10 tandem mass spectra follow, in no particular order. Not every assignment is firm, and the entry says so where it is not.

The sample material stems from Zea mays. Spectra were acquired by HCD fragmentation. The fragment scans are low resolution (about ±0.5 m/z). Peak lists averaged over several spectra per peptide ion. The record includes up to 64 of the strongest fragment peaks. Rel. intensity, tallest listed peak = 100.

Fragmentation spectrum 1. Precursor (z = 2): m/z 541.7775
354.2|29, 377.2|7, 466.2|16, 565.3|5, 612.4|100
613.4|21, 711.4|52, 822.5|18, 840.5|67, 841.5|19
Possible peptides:
1. EIEVAEGHAK (high)
Assigned peaks: 354.2 is b3-H2O | 612.4 is y6 | 613.4 is y6 isotope | 711.4 is y7 | 822.5 is y8-H2O | 840.5 is y8 | 841.5 is y8 isotope

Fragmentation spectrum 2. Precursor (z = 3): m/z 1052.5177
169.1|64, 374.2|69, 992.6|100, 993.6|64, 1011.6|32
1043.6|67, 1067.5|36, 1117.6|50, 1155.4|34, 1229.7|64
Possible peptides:
1. ANTSGIENAIISTHC[Carbamidomethyl]QNDLGLATAN[Deamidated]TLAGAR (very low)
2. ANTSGIEN[Deamidated]AIISTHC[Carbamidomethyl]QNDLGLATANTLAGAR (very low)
3. ANTSGIENAIISTHC[Carbamidomethyl]QN[Deamidated]DLGLATANTLAGAR (very low)
4. ANTSGIENAIISTHC[Carbamidomethyl]Q[Deamidated]NDLGLATANTLAGAR (very low)
The fragments leave the site open.
Assigned peaks under the best match: 169.1 is b2-NH3 | 374.2 is y4 | 1011.6 is b19-H2O++ | 1067.5 is b11-NH3 | 1229.7 is y13

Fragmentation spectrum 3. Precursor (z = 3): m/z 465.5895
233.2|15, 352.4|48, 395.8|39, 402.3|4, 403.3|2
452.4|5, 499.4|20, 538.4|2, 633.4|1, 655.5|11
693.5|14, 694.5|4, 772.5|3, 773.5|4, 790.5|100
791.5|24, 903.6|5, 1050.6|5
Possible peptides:
1. ASSVFIPHGPGAVR (high)
Assigned peaks: 395.8 is y8++ | 402.3 is y4 | 452.4 is y9++ | 499.4 is y5 | 538.4 is y6-H2O | 693.5 is y7 | 694.5 is y7 isotope | 772.5 is y8-H2O | 773.5 is y8-NH3 | 790.5 is y8 | 791.5 is y8 isotope | 903.6 is y9

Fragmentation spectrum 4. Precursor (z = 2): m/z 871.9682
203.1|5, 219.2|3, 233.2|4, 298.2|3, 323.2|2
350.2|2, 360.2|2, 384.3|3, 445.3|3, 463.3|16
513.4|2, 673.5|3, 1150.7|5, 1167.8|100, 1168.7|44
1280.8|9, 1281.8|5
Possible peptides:
1. AMLM[Oxidation]LPPGAATIAAVGSR (low)
2. AM[Oxidation]LMLPPGAATIAAVGSR (very low)
The fragments leave the site open.
Assigned peaks under the best match: 203.1 is b2 | 298.2 is b3-H2O | 445.3 is b4-H2O | 463.3 is b4 | 1150.7 is y13-NH3 | 1167.8 is y13 | 1168.7 is y13 isotope | 1280.8 is y14 | 1281.8 is y14 isotope

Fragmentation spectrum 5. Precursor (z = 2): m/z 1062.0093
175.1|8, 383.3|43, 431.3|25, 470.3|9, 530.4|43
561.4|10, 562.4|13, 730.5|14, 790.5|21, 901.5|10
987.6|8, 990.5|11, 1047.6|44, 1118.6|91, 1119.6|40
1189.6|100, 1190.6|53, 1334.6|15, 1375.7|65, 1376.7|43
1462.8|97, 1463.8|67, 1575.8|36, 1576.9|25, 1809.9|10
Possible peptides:
1. DVVSFLSWAAEPEMEERK (high)
Assigned peaks: 383.3 is b4-H2O | 530.4 is b5-H2O | 561.4 is y4 | 730.5 is b7-H2O | 901.5 is y7-NH3 | 987.6 is b9-H2O | 1047.6 is y8 | 1118.6 is y9 | 1119.6 is y9 isotope | 1189.6 is y10 | 1190.6 is y10 isotope | 1375.7 is y11 | 1376.7 is y11 isotope | 1462.8 is y12 | 1463.8 is y12 isotope | 1575.8 is y13 | 1576.9 is y13 isotope | 1809.9 is y15

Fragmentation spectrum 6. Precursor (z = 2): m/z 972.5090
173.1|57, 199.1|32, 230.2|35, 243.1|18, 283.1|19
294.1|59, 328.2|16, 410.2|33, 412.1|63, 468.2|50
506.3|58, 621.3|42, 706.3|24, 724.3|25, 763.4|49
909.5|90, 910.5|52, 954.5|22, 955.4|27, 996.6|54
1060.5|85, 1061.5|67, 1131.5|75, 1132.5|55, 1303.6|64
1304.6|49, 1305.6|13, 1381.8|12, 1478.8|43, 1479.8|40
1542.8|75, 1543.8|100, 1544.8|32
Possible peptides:
1. ATASAPAATAASPGVVDVLM[Oxidation]K (high)
Assigned peaks: 173.1 is b2 | 294.1 is y2 | 506.3 is y4 | 621.3 is y5 | 724.3 is b9-H2O | 955.4 is y9-H2O | 1060.5 is y10 | 1061.5 is y10 isotope | 1131.5 is y11 | 1132.5 is y11 isotope | 1303.6 is y13 | 1304.6 is y13 isotope | 1542.8 is y16

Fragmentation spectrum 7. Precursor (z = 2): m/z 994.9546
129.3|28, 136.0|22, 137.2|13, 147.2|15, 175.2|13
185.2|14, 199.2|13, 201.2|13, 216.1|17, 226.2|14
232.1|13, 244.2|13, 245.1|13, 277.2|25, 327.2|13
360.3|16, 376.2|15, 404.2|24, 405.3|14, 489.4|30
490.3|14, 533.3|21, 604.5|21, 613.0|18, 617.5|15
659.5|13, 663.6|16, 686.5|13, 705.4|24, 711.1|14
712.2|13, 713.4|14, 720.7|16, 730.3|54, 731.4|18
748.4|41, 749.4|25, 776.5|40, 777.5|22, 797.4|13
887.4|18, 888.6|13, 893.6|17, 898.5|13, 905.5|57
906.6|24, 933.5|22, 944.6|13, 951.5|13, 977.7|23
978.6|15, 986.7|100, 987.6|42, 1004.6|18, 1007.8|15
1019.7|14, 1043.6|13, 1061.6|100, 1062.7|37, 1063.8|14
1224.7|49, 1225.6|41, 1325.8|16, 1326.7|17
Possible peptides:
1. C[Carbamidomethyl]LFENTYGVEATDEGRK (very high)
Assigned peaks: 136.0 is imm. Y | 147.2 is y1 | 360.3 is y3 | 489.4 is y4 | 604.5 is y5 | 613.0 is y11++ | 663.6 is y12++ | 705.4 is y6 | 720.7 is y13++ | 748.4 is b6-NH3 | 749.4 is b6-NH3 isotope | 776.5 is y7 | 777.5 is y7 isotope | 905.5 is y8 | 906.6 is y8 isotope | 1004.6 is y9 | 1043.6 is y10-H2O | 1061.6 is y10 | 1062.7 is y10 isotope | 1224.7 is y11 | 1225.6 is y11 isotope | 1325.8 is y12

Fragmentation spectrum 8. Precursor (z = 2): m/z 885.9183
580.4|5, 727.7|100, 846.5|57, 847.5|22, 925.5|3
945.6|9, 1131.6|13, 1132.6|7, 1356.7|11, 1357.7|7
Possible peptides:
1. ESTPPQGEVPPQDFSR (high)
Assigned peaks: 727.7 is y13++ | 846.5 is y7 | 847.5 is y7 isotope | 925.5 is b9 | 945.6 is y8 | 1131.6 is y10 | 1132.6 is y10 isotope | 1356.7 is y12 | 1357.7 is y12 isotope

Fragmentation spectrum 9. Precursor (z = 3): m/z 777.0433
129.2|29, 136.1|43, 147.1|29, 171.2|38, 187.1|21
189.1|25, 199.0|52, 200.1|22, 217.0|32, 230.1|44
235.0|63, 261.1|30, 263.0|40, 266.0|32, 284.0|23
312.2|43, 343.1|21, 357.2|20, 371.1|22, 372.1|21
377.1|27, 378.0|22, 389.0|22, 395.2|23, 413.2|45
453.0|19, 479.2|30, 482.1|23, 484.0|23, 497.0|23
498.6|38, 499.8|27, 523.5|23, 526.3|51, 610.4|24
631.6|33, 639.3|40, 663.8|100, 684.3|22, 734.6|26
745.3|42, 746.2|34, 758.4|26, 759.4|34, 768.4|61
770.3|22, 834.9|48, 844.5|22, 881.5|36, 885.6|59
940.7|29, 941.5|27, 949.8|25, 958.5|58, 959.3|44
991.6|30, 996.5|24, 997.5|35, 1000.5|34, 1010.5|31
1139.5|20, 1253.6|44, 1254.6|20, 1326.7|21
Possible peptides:
1. ESLTQ[Deamidated]TNSTLNEELELHQNK (moderate)
2. ESLTQTN[Deamidated]STLNEELELHQNK (very low)
3. ESLTQTNSTLN[Deamidated]EELELHQNK (very low)
The fragments leave the site open.
Assigned peaks under the best match: 147.1 is y1 | 189.1 is a2 | 199.0 is b2-H2O | 217.0 is b2 | 261.1 is y2 | 312.2 is b3-H2O | 413.2 is b4-H2O | 526.3 is y4 | 639.3 is y5 | 684.3 is y11++ | 734.6 is y12++ | 768.4 is y6 | 834.9 is y14++ | 881.5 is y7 | 885.6 is y15++ | 941.5 is y16-NH3++ or y16-H2O++ | 949.8 is y16++ | 1000.5 is y17++ | 1010.5 is y8 | 1139.5 is y9 | 1253.6 is y10 | 1254.6 is y10 isotope

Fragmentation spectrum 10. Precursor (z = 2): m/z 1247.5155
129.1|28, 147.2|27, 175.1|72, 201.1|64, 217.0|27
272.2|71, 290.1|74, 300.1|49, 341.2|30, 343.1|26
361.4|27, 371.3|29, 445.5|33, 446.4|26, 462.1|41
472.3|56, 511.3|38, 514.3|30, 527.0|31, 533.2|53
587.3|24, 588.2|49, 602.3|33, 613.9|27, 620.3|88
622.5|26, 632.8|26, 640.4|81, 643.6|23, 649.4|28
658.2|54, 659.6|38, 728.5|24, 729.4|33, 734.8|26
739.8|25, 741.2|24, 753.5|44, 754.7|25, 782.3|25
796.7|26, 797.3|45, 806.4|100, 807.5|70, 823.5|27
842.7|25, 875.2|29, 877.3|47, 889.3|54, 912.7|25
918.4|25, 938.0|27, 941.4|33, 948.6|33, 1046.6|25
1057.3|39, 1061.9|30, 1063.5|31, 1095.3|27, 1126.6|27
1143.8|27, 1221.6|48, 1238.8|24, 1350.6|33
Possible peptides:
1. AEVADTADDAGGAESADAAWSAGDDR (very high)
Assigned peaks: 175.1 is y1 | 201.1 is b2 | 272.2 is a3 | 290.1 is y2 | 300.1 is b3 | 343.1 is a4 | 371.3 is b4 | 462.1 is y4 | 533.2 is y5 | 587.3 is b6 | 620.3 is y6 | 640.4 is b7-H2O | 658.2 is b7 | 739.8 is y15++ | 806.4 is y7 | 877.3 is y8 | 941.4 is b10-H2O | 948.6 is y9 | 1063.5 is y10 | 1126.6 is b13-H2O | 1221.6 is y12 | 1238.8 is precursor-H2O++ | 1350.6 is y13